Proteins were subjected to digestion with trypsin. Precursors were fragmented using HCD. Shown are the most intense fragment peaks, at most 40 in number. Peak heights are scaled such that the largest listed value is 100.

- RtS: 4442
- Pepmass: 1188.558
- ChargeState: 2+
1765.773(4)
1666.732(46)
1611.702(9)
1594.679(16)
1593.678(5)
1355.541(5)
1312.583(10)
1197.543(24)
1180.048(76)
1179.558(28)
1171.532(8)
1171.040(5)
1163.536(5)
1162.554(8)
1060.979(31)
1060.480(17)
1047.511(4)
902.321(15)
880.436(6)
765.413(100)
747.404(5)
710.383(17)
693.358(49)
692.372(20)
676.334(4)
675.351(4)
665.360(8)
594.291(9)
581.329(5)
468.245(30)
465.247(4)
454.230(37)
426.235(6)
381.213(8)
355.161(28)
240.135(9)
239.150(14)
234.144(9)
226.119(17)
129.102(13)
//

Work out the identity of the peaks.
765.413,y7
1180.048,precursor-NH3++
693.358,b6-NH3
1666.732,y15
454.230,PQEV internal
1060.979,y19++ 13C
468.245,y4
355.161,PQE internal
1179.558,b10
1197.543,y11
692.372,b6-H2O
1060.480,y19++
710.383,b6
226.119,PQ internal
1594.679,b14-NH3
239.150,b2-H2O
129.102,y1-H2O
1312.583,y12
594.291,b5-NH3
1611.702,b14
240.135,b2-NH3
234.144,y2
381.213,y3
880.436,y8
581.329,y5
747.404,y7-H2O
1593.678,b14-H2O
1047.511,b9-NH3
1765.773,y16
465.247,b4-NH3

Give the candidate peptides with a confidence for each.
* QKPQEVPQEN[Deamidated]GMEDPSISFSK [secure, 98%]

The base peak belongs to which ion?
m/z: 765.413 | Ion: y7 | Description: the last 7 residues (PSISFSK), charge 1+

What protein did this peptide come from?
Nucleolar protein 56 (NOP56, O00567), residues 485 to 505.

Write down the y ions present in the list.
y2, y3, y4, y5, y7, y8, y11, y12, y15, y16 and y19.